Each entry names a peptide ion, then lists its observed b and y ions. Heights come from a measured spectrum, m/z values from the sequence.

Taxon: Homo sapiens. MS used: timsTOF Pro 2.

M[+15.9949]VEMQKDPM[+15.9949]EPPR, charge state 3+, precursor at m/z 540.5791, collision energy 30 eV
247.1111  56 = b2+
272.1717  88 = y2+
369.2245  61 = y3+
371.6812  91 = y6++
376.1537  47 = b3+
498.2671  45 = y4+
557.2715  100 = y9++
622.7917  75 = y10++
645.3025  57 = y5+
687.3130  47 = y11++
742.3552  77 = y6+
857.3822  39 = y7+
878.3746  70 = b7+
985.4772  55 = y8+

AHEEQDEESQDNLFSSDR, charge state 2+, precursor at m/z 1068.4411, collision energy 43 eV
467.1885  83 = b4+
595.2471  100 = b5+
611.2784  85 = y5+
724.3624  78 = y6+
838.4053  92 = y7+

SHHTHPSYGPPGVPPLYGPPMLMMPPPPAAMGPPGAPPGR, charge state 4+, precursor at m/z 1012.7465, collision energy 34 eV
374.7086  69 = y8++
403.2194  28 = y9++
426.2459  45 = y4+
636.8295  68 = y14++
651.3573  32 = y7+
677.8180  46 = b13++
685.3559  81 = y15++
733.8823  100 = y16++
748.4100  39 = y8+
805.4315  51 = y9+
864.9228  24 = y18++
941.4552  53 = b18++
1038.5079  81 = b20++
1160.5702  43 = b22++
1291.6107  38 = b24++
1466.7573  10 = y16+

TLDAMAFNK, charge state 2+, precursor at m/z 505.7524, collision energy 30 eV
330.1660  54 = b3+
401.2031  33 = b4+
408.2242  46 = y3+
479.2613  57 = y4+
610.3018  50 = y5+
681.3389  51 = y6+
796.3658  100 = y7+
909.4499  47 = y8+

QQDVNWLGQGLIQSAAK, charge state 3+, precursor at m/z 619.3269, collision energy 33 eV
289.1870  31 = y3+
372.1514  45 = b3+
376.2191  24 = y4+
471.2198  43 = b4+
504.2776  44 = y5+
585.2627  55 = b5+
617.3617  45 = y6+
730.4457  30 = y7+
771.3420  74 = b6+
787.4672  100 = y8+
884.4261  38 = b7+
915.5258  21 = y9+
941.4476  49 = b8+
972.5473  41 = y10+
1069.5061  35 = b9+
1126.5276  27 = b10+

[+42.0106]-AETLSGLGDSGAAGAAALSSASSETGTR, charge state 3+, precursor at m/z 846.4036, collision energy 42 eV
243.0975  43 = b2+
333.1881  39 = y3+
344.1452  64 = b3+
434.2358  54 = y4+
457.2293  95 = b4+
544.2613  89 = b5+
563.2784  100 = y5+
601.2828  58 = b6+
650.3104  42 = y6+
714.3668  36 = b7+
737.3424  93 = y7+
808.3795  62 = y8+
886.4153  22 = b9+
895.4116  60 = y9+
912.4219  50 = y21++
968.9640  40 = y22++
982.4436  60 = y10+
997.4747  49 = y23++
1030.4688  24 = b11+
1040.9907  41 = y24++
1095.5277  62 = y11+
1097.5327  17 = y25++
1166.5648  27 = y12+
1237.6019  30 = y13+
1365.6605  22 = y15+

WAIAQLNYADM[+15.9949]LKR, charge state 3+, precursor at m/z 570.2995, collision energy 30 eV
258.1237  100 = b2+
303.2139  86 = y2+
371.2078  55 = b3+
442.2449  55 = b4+
456.7340  70 = y7++
513.7555  58 = y8++
634.3268  69 = y10++
669.8453  96 = y11++
678.3604  71 = y5+
726.3874  79 = y12++
749.3975  84 = y6+
761.9059  83 = y13++
912.4608  53 = y7+
1026.5037  33 = y8+
1139.5878  44 = y9+

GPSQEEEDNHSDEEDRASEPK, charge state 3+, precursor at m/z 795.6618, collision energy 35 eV
370.1721  94 = b4+
499.2147  31 = b5+
757.2999  37 = b7+
802.4053  100 = y7+
872.3268  19 = b8+
879.3641  40 = y15++
943.8854  72 = y16++
1008.4067  91 = y17++
1071.4099  99 = b19++